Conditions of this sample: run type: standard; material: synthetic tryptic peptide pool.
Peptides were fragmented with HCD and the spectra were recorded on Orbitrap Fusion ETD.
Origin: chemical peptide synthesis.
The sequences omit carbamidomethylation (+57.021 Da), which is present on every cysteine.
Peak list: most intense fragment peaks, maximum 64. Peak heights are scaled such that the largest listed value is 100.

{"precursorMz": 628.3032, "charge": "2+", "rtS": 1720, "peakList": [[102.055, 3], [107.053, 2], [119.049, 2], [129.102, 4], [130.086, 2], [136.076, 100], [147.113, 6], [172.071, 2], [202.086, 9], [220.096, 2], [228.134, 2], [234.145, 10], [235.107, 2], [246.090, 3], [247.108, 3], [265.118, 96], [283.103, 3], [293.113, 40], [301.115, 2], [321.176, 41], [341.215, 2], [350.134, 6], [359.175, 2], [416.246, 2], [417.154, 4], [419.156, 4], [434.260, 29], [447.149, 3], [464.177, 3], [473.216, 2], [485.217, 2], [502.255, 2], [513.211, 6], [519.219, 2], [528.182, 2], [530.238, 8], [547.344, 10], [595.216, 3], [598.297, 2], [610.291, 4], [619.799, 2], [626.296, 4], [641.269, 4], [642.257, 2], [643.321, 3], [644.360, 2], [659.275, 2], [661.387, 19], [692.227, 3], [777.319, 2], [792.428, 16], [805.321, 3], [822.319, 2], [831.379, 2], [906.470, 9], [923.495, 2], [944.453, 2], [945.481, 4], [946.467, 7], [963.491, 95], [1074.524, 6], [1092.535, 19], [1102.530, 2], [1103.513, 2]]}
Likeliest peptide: YEGNMNIISSK
Match probability: 99%
Modifications: none; Order not shown by the fragments: none
Annotated peaks:
102.055  immonium E
129.102  y1-H2O
130.086  y1-NH3
136.076  immonium Y
147.113  y1
172.071  internal GN
228.134  internal NI
234.145  y2
246.090  internal NM
265.118  a2
283.103  internal EGN-H2O
293.113  b2
301.115  internal EGN
321.176  y3
341.215  internal NII
350.134  b3
359.175  internal MNI
416.246  y4-H2O
417.154  internal GNMN
434.260  y4
447.149  b4-NH3
464.177  b4
473.216  internal NMNI
547.344  y5
595.216  b5
644.360  y6-NH3
661.387  y6
692.227  b6-NH3
792.428  y7
805.321  b7-NH3
906.470  y8
945.481  y9-H2O
946.467  y9-NH3
963.491  y9
1074.524  y10-H2O
1092.535  y10